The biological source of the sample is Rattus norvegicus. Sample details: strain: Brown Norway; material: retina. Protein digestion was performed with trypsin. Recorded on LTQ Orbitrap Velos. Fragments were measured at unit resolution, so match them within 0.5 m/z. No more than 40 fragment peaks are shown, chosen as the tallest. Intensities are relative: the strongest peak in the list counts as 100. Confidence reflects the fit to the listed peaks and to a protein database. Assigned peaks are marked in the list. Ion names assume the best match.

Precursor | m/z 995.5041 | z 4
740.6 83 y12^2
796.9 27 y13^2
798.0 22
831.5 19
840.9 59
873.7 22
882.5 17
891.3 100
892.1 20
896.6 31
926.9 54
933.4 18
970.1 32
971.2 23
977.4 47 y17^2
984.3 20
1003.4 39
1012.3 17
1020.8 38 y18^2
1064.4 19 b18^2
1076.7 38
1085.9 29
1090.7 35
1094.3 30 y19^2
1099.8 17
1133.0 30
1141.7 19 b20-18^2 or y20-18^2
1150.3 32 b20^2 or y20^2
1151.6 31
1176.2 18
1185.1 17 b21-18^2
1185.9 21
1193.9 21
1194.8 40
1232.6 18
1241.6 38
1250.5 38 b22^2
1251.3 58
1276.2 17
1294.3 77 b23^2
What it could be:
1) LFDQ(deam)FFGEHLLESDLFSTATSLSPFYLRPPSFLR (0.45)
2) LFDQFFGEHLLESDLFSTATSLSPFYLRPPSFLR at M+1 (0.20)
The extra dalton could be deamidation or an isotope peak.